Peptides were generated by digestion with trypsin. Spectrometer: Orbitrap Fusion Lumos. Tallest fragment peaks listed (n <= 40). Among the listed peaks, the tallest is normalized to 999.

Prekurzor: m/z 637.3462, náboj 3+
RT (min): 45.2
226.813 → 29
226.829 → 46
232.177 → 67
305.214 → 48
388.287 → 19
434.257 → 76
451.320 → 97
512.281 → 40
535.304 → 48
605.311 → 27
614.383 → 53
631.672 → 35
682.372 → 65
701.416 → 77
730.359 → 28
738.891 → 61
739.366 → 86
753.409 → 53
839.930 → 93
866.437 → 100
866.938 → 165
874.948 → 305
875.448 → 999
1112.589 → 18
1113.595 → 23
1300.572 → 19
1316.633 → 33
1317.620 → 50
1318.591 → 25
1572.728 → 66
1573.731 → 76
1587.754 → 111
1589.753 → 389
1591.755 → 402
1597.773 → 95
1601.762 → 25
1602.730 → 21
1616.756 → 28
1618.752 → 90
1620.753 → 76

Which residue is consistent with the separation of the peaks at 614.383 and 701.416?
Difference 87.033, in line with serine (S) (residue mass 87.032).

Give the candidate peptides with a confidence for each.
(+304.21)-ETFANRGESYK(+304.21)
Certainty: 0.99

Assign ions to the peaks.
tag ion (305.214), b1+ (434.257), y1+ (451.320), b6++ (512.281), b2+ (535.304), b8++ (605.311), y2+ (614.383), precursor-NH3+++ (631.672), b3+ (682.372), y3+ (701.416), b10++ (730.359), y10++ (738.891), b4+ (753.409)

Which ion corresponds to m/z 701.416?
Peak at m/z 701.416, assigned y3+: the last 3 residues (SYK), charge 1+.

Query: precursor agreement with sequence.
Theory gives m/z 637.3470; the error is then -1.2 ppm.

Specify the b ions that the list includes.
b1, b2, b3, b4, b6, b8 and b10.